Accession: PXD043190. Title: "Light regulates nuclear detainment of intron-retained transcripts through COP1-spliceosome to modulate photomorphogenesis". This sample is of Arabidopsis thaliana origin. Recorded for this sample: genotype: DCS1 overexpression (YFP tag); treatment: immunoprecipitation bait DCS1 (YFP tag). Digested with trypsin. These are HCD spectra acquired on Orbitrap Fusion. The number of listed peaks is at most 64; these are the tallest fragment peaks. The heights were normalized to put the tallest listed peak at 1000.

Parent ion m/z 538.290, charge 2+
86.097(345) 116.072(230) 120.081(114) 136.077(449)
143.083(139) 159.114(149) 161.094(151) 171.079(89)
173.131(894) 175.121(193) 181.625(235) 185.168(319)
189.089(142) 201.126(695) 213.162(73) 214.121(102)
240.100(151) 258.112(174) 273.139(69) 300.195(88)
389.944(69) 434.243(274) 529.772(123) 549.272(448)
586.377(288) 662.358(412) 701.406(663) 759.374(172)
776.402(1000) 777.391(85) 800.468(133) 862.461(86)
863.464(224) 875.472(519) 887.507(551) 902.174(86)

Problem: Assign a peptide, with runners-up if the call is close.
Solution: SLVNLDTSAR
P(correct): 0.99
Not ruled out: none

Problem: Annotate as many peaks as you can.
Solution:
- y7, 776.402
- a2, 173.131
- b2, 201.126
- y8, 875.472
- y5, 549.272
- y6, 662.358
- immonium L/I, 86.097
- internal-LV-CO, 185.168
- y4, 434.243
- y1, 175.121
- y7-NH3, 759.374
- internal-TS-CO, 161.094
- internal-TS, 189.089
- internal-VN, 214.121
- internal-TS-H2O, 171.079
- b3, 300.195
- internal-LV, 213.162